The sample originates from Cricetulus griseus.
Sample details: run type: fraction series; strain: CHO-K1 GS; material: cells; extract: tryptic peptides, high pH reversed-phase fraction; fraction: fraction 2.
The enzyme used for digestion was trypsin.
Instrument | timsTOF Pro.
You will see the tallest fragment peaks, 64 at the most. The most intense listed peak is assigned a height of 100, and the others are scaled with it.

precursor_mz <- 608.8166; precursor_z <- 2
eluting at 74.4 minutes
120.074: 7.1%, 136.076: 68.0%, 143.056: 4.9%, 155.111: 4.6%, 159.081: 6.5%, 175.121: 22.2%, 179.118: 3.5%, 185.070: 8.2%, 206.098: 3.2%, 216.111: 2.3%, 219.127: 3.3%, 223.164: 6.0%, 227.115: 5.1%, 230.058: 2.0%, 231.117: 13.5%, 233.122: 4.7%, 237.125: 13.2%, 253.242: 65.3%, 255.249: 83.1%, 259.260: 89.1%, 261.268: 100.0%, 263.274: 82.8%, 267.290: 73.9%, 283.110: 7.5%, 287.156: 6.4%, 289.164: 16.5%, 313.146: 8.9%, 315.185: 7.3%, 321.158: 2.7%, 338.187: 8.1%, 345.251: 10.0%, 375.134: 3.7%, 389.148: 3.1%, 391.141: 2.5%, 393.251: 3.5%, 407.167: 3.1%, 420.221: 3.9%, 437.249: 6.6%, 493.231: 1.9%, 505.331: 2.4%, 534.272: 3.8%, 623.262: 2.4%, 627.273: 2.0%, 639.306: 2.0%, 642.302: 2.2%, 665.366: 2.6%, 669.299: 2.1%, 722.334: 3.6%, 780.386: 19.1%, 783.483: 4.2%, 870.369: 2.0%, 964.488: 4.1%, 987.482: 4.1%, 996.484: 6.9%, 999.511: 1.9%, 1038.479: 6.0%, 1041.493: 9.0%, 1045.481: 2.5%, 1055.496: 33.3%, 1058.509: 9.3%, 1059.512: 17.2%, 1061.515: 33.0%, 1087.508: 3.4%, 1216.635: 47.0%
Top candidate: (+304.21)-SLC(+57.02)DVYR
Probability correct: 0.90
Formula: C46[13C]7H86N12[15N]2O16S; Error: -4.6 ppm; Explained intensity: 19%; Bond coverage: 5 of 6; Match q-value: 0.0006; Neutral mass: 1215.619 Da
Matched peaks: 136.076: imm Y, 175.121: y1, 321.158: y2-NH3, 338.187: y2, 420.221: y3-NH3, 437.249: y3, 505.331: b2, 534.272: y4-H2O, 665.366: b3, 780.386: b4, 1216.635: parent